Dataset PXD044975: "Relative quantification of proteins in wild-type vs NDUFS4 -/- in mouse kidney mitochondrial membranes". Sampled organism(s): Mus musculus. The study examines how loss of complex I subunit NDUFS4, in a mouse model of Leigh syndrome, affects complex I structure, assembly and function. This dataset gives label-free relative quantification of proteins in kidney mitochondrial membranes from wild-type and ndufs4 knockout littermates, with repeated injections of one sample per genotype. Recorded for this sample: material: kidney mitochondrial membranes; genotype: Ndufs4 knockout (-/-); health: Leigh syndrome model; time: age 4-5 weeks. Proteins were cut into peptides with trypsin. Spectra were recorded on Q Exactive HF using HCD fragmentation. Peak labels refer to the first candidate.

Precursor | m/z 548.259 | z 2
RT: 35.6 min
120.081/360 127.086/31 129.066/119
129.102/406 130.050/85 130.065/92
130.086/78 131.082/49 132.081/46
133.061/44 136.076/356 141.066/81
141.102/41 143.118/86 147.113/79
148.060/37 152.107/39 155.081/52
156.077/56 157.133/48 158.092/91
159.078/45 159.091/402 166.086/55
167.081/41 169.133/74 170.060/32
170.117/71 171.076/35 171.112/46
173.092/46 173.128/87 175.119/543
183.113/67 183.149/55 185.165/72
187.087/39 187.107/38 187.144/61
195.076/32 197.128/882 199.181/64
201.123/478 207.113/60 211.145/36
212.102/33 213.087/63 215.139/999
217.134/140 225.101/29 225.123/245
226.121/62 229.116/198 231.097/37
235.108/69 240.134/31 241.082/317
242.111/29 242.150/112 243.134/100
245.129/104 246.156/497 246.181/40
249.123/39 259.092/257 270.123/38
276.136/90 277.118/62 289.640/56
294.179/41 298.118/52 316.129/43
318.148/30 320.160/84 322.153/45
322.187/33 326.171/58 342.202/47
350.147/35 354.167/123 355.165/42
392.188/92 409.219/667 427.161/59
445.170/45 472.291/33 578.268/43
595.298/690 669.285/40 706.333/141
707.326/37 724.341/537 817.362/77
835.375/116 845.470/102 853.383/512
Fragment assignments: {"y1+": 175.119, "y2+": 246.156, "y3+": 409.219, "y4+": 595.298, "y5+": 724.341, "y6+": 853.383, "b2+": 243.134, "y1-NH3+": 158.092, "y3-NH3+": 392.188, "y4-NH3+": 578.268, "y4-NH3++": 289.640, "y5-H2O+": 706.333, "y6-H2O+": 835.375, "b2-H2O+": 225.123, "b3-H2O+": 354.167, "b5-H2O+": 669.285, "a2+": 215.139, "int(YA-CO)": 207.113, "int(EE-CO)": 231.097, "int(YA)": 235.108, "int(EE-H2O)": 241.082, "int(EE)": 259.092, "int(EW-H2O)": 298.118, "int(EW)": 316.129, "int(WY-CO)": 322.153, "int(WY)": 350.147, "int(EEW-H2O)": 427.161, "int(EEW)": 445.170, "Y immonium": 136.076, "W immonium": 159.091}
What it could be:
  ELEEWYAR	0.99
Mods: none
Chemical formula: C50H70N12O16
Monoisotopic mass: 1094.5033 Da
Matched intensity: 55%
Protein: Clathrin light chain A (Clta, O08585)
Location: 141-148
Residues whose order the peaks leave open: E1-L2